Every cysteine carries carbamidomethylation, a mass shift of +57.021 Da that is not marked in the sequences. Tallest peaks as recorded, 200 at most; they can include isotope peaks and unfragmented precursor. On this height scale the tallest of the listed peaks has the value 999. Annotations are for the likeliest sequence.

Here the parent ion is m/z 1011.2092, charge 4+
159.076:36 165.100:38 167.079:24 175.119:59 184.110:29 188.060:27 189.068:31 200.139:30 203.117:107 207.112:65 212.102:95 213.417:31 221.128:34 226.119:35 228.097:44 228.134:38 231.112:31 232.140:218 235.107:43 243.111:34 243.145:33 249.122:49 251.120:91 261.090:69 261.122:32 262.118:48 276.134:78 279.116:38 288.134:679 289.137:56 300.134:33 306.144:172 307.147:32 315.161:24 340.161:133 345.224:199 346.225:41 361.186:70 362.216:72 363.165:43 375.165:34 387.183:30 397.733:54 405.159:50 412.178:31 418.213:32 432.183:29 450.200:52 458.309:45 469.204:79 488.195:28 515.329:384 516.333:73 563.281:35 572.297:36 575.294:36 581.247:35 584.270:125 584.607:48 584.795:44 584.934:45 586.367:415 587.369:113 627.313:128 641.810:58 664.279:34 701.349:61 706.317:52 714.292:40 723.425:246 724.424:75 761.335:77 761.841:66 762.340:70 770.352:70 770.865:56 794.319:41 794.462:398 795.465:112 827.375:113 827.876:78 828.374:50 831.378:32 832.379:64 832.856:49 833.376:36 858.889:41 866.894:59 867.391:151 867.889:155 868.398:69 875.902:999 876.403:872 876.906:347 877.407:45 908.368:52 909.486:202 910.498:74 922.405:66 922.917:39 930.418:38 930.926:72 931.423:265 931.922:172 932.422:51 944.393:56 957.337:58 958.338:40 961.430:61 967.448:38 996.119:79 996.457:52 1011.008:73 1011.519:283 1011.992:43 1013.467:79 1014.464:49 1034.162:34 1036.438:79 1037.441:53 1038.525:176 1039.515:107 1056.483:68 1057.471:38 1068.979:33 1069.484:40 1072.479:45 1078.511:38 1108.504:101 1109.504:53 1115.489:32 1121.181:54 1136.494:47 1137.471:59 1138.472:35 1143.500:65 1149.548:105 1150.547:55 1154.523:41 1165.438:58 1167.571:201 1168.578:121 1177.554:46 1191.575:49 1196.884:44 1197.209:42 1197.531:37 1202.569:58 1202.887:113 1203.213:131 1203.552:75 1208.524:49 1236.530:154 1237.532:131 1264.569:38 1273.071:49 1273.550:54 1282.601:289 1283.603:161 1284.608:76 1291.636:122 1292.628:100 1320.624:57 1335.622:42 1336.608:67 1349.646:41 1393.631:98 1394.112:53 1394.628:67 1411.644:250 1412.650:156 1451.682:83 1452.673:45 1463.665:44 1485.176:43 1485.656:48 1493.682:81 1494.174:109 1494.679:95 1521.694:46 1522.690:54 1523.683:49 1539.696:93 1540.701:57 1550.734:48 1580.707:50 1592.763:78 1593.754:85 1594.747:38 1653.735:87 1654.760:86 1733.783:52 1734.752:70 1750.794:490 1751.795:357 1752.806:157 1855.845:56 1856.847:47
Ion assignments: b2 (159.076) | y1 (175.119) | int PN-CO (184.110) | int MG (189.068) | int NI-CO (200.139) | int SF-CO (207.112) | int PN (212.102) | int TF-CO (221.128) | int QP (226.119) | int NI (228.134) | int TF-H2O (231.112) | y2 (232.140) | int SF (235.107) | int NK (243.145) | int TF (249.122) | int FM-CO (251.120) | int EM (261.090) | int FN (262.118) | int FQ (276.134) | int FM (279.116) | b3-H2O (288.134) | b3-H2O M+1 (289.137) | b3 (306.144) | b3 M+1 (307.147) | int QPN (340.161) | y3 (345.224) | y3 M+1 (346.225) | y7++ (362.216) | int TFN (363.165) | y8++ (397.733) | int STFN (450.200) | y4 (458.309) | int PNQE (469.204) | y5 (515.329) | y5 M+1 (516.333) | y16+++ (584.270) | y16+++ M+1 (584.607) | y6 (586.367) | y6 M+1 (587.369) | y12++ (641.810) | b7-H2O (664.279) | y13++ (706.317) | y7 (723.425) | y7 M+1 (724.424) | y14++ (770.352) | y8 (794.462) | y8 M+1 (795.465) | y15++ (827.375) | y15++ M+1 (827.876) | y15++ M+2 (828.374) | y16-H2O++ (866.894) | y16-NH3++ (867.391) | y16-NH3++ M+1 (867.889) | y16-NH3++ M+2 (868.398) | y16++ (875.902) | y16++ M+1 (876.403) | y16++ M+2 (876.906) | y16++ M+3 (877.407) | y9 (909.486) | y9 M+1 (910.498) | y17-H2O++ (930.926) | y17-NH3++ (931.423) | y17-NH3++ M+1 (931.922) | y17-NH3++ M+2 (932.422) | y26+++ (996.119) | y26+++ M+1 (996.457) | y18++ (1013.467) | y10 (1038.525) | b10 (1056.483) | y19-H2O++ (1068.979) | y19-H2O++ M+1 (1069.484) | b11 (1143.500) | y11-H2O (1149.548) | y11-H2O M+1 (1150.547) | y30+++ (1154.523) | y11 (1167.571) | y11 M+1 (1168.578) | y12 (1282.601) | y12 M+1 (1283.603) | y12 M+2 (1284.608) | y23++ (1336.608) | y24++ (1393.631) | y13 (1411.644) | y13 M+1 (1412.650) | y26-NH3++ (1485.176) | y26++ (1493.682) | y26++ M+1 (1494.174) | y26++ M+2 (1494.679) | y14-H2O (1521.694) | y14-NH3 (1522.690) | y14-NH3 M+1 (1523.683) | y14 (1539.696) | y14 M+1 (1540.701) | y15 (1653.735) | y16-NH3 (1733.783) | y16 (1750.794) | y16 M+1 (1751.795) | y16 M+2 (1752.806)
Interpretation: ASFMGSTFNISLNKEEMEFQPNQEDEEDAHAGIIGR (secure)
Formula: C172H261N47O62S2; Theoretical neutral mass: 4040.8157 Da; Bond coverage: 24 of 35; Source protein: Bestrophin-1 (BEST1, O76090); Order taken from the database: A1-S2, M4-S6, T7-I10, K14-E18, F19-Q20

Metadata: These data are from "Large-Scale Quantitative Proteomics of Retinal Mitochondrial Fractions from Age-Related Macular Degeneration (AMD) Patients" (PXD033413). The biological material was derived from Homo sapiens. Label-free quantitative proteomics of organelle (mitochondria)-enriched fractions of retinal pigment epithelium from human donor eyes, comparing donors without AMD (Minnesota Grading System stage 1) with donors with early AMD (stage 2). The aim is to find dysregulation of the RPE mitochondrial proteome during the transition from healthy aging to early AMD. Conditions of this sample: material: retinal pigment epithelium, organelle-enriched fraction; clinical group: early AMD (Minnesota Grading System stage 2). Digest: trypsin. The mass spectrometer was Orbitrap Fusion Lumos.